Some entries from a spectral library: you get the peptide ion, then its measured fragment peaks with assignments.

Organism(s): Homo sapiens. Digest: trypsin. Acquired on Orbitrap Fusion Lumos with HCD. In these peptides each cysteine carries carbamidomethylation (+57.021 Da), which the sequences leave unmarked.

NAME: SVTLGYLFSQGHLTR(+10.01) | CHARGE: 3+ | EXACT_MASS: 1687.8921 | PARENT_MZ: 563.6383
|m/z|I(rel)|ion|
|:-:|:-:|:-:|
|110.0716|551|Imm-H|
|120.0805|5098|Imm-F|
|129.1016|1879||
|130.0655|1010||
|135.2323|541||
|136.0753|5806|Imm-Y|
|137.1159|1470||
|143.1174|1169||
|157.1334|1415||
|159.0910|1001||
|159.1124|10000|a2|
|160.0426|1103||
|167.0188|1862||
|173.1281|2800|internal VT-CO|
|175.0871|694||
|175.1187|1329||
|178.0531|970||
|183.1493|1115||
|185.1270|2507|y1|
|185.1646|3708||
|187.1073|3667|b2|
|187.1436|5347|internal TL-CO|
|193.0967|1367|internal GY-CO|
|197.1283|2008|internal TL-H2O|
|199.1809|1041||
|201.1229|3484|internal VT|
|207.1124|1921|internal FS-CO|
|210.0242|1663||
|213.1594|2903||
|215.1384|2207|internal TL|
|219.1488|1178||
|221.0922|1484|internal GY|
|228.1341|895||
|229.1180|2155||
|233.1655|1479||
|234.1248|1276||
|235.1083|1766|internal FS|
|242.1552|692||
|243.1337|1138||
|247.1475|750||
|249.1585|724||
|262.1208|842||
|270.1448|2208|b3-H2O|
|272.1607|1615|internal TLG|
|274.1217|891||
|276.1339|658||
|286.1753|1097|y2|
|288.1555|1976|b3|
|300.1585|1131||
|334.1754|2356|internal LGY|
|360.1907|659||
|383.2327|1020|b4-H2O|
|397.8062|753||
|404.7195|1165|y7++|
|444.2180|1444||
|473.2508|1902||
|478.2501|2197|y8++|
|534.7960|2135|y9++|
|536.3174|1086|y4|
|543.2929|908||
|545.2067|950||
|559.2896|1705||
|575.3004|941||
|593.3398|3601|y5|
|603.2921|2639||
|606.3067|983||
|616.3177|797||
|623.3130|1445||
|644.8382|4551|y11++|
|657.3444|835||
|672.3742|1844||
|677.3398|1449||
|693.3668|912|b13-H2O++|
|694.3491|907||
|700.3384|934||
|701.3788|1236|y12++|
|713.3949|2808||
|714.4072|1688||
|721.3972|1937|y6|
|729.8778|842||
|751.4266|1538||
|751.9064|1562|y13++|
|772.4676|1359||
|787.9208|844||
|793.3967|2224||
|801.4208|3062||
|805.3818|810||
|808.4324|7007|y7|
|826.4879|1531||
|876.4285|2206||
|892.4490|1125||
|899.4787|978||
|913.5276|1087||
|914.5089|3826||
|937.4750|911||
|955.5000|8208|y8|
|1028.5007|797||
|1068.5812|3596|y9|
|1087.5610|907||
|1288.6683|2064|y11|
Estimated probability: 99%

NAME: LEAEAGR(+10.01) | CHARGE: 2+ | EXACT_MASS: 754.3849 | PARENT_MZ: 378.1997
|m/z|I(rel)|ion|
|:-:|:-:|:-:|
|110.0709|268||
|116.0162|154||
|120.0806|439||
|120.0946|177||
|122.0844|102||
|122.0972|132||
|129.0655|113|internal AG|
|129.1019|956||
|130.0858|130||
|133.0428|155||
|136.0754|255||
|137.1032|105||
|137.1162|272||
|141.0655|133||
|141.5933|106||
|147.1124|175||
|152.1068|188||
|155.0813|296||
|155.1265|118||
|167.1034|862||
|167.1177|101|y1-H2O|
|170.0924|104||
|170.1172|122||
|173.0919|380|internal EA-CO|
|175.1187|227||
|179.1187|174||
|181.0606|118||
|181.5883|227||
|183.0761|300|internal EA-H2O|
|184.1260|105||
|185.1270|2192|y1|
|197.1283|531||
|198.0871|162||
|199.0711|107||
|201.0868|775|internal EA|
|215.0851|142||
|215.1389|4741|a2|
|224.1251|580||
|242.1484|544|y2|
|243.1339|1833|b2|
|256.1647|106||
|264.1586|219||
|272.1259|160|internal AEA|
|281.1798|163||
|282.1802|3176||
|295.1626|1082||
|301.1328|122||
|312.1177|287|internal EAE-H2O|
|312.1853|133||
|313.1861|3335|y3|
|314.1713|117|b3|
|329.1300|157||
|330.1296|178|internal EAE|
|383.1472|131||
|400.1660|101||
|406.1902|112||
|409.1540|112||
|412.1693|102||
|424.2159|524|y4-H2O|
|442.2293|1454|y4|
|443.2149|285|b4|
|444.2123|107||
|454.1779|126||
|471.2033|164||
|477.2329|262||
|495.2474|437||
|496.2428|151|b5-H2O|
|512.2671|412||
|513.2670|10000|y5|
|624.2979|1338|y6-H2O|
|641.3096|197||
|642.3098|4602|y6|
|652.2974|113||
Estimated probability: 99%

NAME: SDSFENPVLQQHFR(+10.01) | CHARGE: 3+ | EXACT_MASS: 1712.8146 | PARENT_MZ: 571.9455
|m/z|I(rel)|ion|
|:-:|:-:|:-:|
|110.0711|708|Imm-H|
|115.0499|837||
|120.0803|3784|Imm-F|
|129.1017|1785||
|131.0812|978||
|136.0753|2322||
|144.0806|685||
|147.1122|1030||
|157.0602|4546||
|159.0911|696||
|169.1332|2134||
|173.1280|3884||
|175.0709|3569|a2|
|175.1186|1082||
|178.2232|645||
|183.1127|647||
|185.1268|2130|y1|
|185.1648|833||
|191.1177|1125||
|193.0964|2268||
|197.1279|1919||
|199.1082|614||
|199.1799|3633||
|200.1389|4075||
|201.1227|1041||
|203.0658|5415|b2|
|207.1123|5195||
|215.1387|1140||
|219.1120|814||
|226.0815|864||
|227.1750|1970||
|228.1339|1538||
|235.1071|2009||
|244.0927|1510||
|260.1964|660||
|272.0874|2015|b3-H2O|
|277.1180|1289||
|290.0984|1562|b3|
|298.2113|795||
|311.1712|1078|internal NPV|
|318.1467|690||
|332.1961|1606|y2|
|364.1505|1148|internal SFE|
|391.1606|1987|internal FEN|
|419.7304|1296|y6++|
|422.2054|667||
|423.1887|638||
|452.7236|696||
|463.9116|668||
|469.2580|3047|y3|
|491.9406|1715||
|492.2756|6196||
|517.7933|8521|y8++|
|557.7883|800||
|562.7770|625||
|566.3052|1036|y9-NH3++|
|574.8138|3030|y9++|
|587.2994|1071||
|589.3085|1283||
|597.3142|3933|y4|
|624.8578|848||
|630.3333|1594|y10-H2O++|
|639.3357|1262|y10++|
|646.3488|1083||
|662.2411|704|b6-H2O|
|686.3598|665||
|688.3523|2394||
|689.3687|995||
|695.3621|645||
|708.3544|822|y5-NH3|
|712.8728|1246|y11++|
|715.3729|612||
|722.3932|1434||
|725.3737|6255|y5|
|748.9056|840||
|756.3888|1501|y12++|
|757.9131|4695||
|761.3791|1239||
|800.3931|1443||
|801.3880|2798||
|820.4254|647||
|835.4229|1310||
|837.4556|645||
|838.4583|10000|y6|
|846.4578|2922||
|858.4542|739||
|898.4581|623||
|912.4935|632||
|913.4697|1942||
|914.4735|3943||
|917.4962|8530||
|922.4557|2267||
|924.4462|2181||
|937.5298|2578|y7|
|1030.5808|1146||
|1034.5803|7754|y8|
|1037.5334|624||
|1142.5526|829||
|1148.6260|1787|y9|
|1277.6719|1082|y10|
Estimated probability: 99%

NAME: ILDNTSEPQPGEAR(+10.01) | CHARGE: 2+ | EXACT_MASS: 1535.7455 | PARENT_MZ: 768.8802
|m/z|I(rel)|ion|
|:-:|:-:|:-:|
|110.0712|967||
|113.1212|403||
|115.3016|390||
|116.5349|467||
|120.0806|915||
|129.1019|1591||
|136.0754|2216||
|137.1163|1194||
|142.6635|500||
|149.8958|668||
|149.9260|843||
|149.9357|596||
|155.0815|479|internal PG|
|155.1269|522||
|175.1187|1685||
|178.0530|1200||
|185.1265|1376|y1|
|185.1639|1239||
|193.0971|921||
|199.1801|2257|a2|
|204.0843|527||
|210.0246|1196||
|212.6048|493||
|213.1598|646||
|214.1184|744||
|220.9253|1195||
|227.1747|1242|b2|
|244.0934|998||
|256.1646|565|y2|
|260.1947|774||
|273.9638|1497||
|275.1252|639||
|331.1248|709|internal DNT|
|491.2381|770||
|539.2835|4260|y5|
|557.2938|664|b5|
|560.2787|2417||
|591.2949|739||
|594.6516|793||
|659.3488|1666||
|662.7977|711||
|675.8019|872||
|684.3477|1225||
|736.8728|1678||
|750.3395|1066||
|750.8586|725||
|751.3537|985||
|759.8769|1631|precursor-H2O++|
|764.3944|10000|y7|
|893.4266|1876|y8|
|980.4642|4933|y9|
|988.5218|704||
|1007.4724|909||
|1081.4988|2155|y10|
|1177.5144|914||
|1195.5546|1163|y11|
|1293.5616|821|y12-NH3|
|1310.5848|3456|y12|
|1323.5909|1342||
|1324.5403|1689||
Estimated probability: 99%